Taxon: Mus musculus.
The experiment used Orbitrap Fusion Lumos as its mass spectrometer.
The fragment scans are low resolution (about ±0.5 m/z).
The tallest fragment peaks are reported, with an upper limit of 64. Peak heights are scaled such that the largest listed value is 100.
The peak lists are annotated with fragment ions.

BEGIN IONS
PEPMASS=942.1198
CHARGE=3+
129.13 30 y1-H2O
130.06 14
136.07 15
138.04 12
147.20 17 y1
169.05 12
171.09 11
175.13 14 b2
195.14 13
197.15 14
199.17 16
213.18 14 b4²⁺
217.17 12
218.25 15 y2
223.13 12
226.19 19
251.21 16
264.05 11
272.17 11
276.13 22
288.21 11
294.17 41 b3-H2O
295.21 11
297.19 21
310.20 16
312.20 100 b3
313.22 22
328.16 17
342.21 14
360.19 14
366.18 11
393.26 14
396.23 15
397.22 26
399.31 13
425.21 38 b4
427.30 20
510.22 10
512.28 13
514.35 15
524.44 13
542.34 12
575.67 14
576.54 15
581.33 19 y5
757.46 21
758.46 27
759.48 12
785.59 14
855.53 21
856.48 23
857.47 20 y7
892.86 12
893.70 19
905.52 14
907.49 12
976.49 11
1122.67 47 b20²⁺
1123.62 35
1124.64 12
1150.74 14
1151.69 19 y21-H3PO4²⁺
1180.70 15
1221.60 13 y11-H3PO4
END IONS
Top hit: SSHLPTEVTEKPQAVPVS[Phospho]FEFSEAK, moderate, 80%; else SSHLPTEVTEKPQAVPVSFEFS[Phospho]EAK, very weak, 10%; else SSHLPT[Phospho]EVTEKPQAVPVSFEFSEAK, very weak, 5%
The doubt is over which residue is modified.
Species: Mus musculus
Precursor neutral mass: 2823.338 Da